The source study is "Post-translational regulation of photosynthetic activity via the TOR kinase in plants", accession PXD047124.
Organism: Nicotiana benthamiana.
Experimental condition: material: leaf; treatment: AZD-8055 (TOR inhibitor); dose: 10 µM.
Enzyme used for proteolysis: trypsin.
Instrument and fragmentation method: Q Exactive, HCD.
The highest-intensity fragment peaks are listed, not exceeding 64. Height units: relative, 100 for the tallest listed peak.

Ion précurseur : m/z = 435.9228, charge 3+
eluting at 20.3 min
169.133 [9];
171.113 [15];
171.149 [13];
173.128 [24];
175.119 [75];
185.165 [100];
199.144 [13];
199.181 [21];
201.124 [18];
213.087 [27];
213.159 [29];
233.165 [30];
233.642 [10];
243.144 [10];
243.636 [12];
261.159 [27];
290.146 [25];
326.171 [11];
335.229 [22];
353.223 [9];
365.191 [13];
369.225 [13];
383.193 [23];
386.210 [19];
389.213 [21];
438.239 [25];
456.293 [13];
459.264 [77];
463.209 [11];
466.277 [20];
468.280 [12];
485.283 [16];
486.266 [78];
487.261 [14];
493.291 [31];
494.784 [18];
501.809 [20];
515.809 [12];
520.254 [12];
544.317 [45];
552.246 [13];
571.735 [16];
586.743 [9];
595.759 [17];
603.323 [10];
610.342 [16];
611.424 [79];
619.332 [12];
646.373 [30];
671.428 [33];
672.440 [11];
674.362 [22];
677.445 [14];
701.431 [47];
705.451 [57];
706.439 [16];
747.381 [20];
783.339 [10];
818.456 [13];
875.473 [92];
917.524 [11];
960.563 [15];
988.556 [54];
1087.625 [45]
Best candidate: VLKQVHPDIGIS
Probability: 45%
Other contenders: none of these [55%]
Neutral mass: 1304.747 Da
Peak identities: a2 (185.165), b8++ (459.264), b6 (705.451), b10++ (544.317), b10 (1087.625), KQVH internal (493.291), b2 (213.159), PDIG internal (383.193), y2-H2O (201.124), a6 (677.445), QVH internal (365.191), b9++ (515.809), PDI internal (326.171), b8 (917.524), b6++ (353.223)